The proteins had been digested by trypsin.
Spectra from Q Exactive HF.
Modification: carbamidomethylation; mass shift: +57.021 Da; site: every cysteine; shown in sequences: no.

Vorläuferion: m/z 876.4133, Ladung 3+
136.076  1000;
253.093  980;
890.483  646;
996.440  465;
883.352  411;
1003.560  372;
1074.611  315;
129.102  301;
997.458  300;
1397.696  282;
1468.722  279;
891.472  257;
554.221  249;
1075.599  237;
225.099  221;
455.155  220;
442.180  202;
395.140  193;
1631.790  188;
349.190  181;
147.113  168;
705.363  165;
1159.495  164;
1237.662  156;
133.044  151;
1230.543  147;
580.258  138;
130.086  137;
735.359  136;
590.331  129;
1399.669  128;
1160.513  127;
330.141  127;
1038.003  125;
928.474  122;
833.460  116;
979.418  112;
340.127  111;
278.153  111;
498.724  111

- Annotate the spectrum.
  147.113 = y1 +K; 278.153 = y2 +M; 349.190 = y3 +A; 590.331 = y5 +LQ; 705.363 = y6 +D; 833.460 = y7 +K; 890.483 = y8 +G; 1003.560 = y9 +I; 1074.611 = y10 +A; 1237.662 = y11 +Y; 1397.696 = y12 +C; 1468.722 = y13 +A; 1631.790 = y14 +Y; 253.093 = b2 +DH; 340.127 = b3 +S; 455.155 = b4 +D; 554.221 = b5 +V; 883.352 = b8 +SNQ; 442.180 = b8++; 996.440 = b9 +L; 498.724 = b9++; 1159.495 = b10 +Y; 580.258 = b10++; 1230.543 = b11 +A; 129.102 = y1-H2O; 130.086 = y1-NH3; 928.474 = y16-NH3++; 979.418 = b9-NH3; 225.099 = a2; 330.141 = int SNQ; 395.140 = int YAC; 133.044 = imm. C(cam); 136.076 = imm. Y

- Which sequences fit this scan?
  DHSDVSNQLYACYAIGKDLQAMK (99%)

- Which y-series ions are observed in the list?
  y1, y2, y3, y5, y6, y7, y8, y9, y10, y11, y12, y13 and y14.

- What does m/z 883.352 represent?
  The peak at m/z 883.352 is assigned to b8, which represents the first 8 residues (DHSDVSNQ), charge 1+.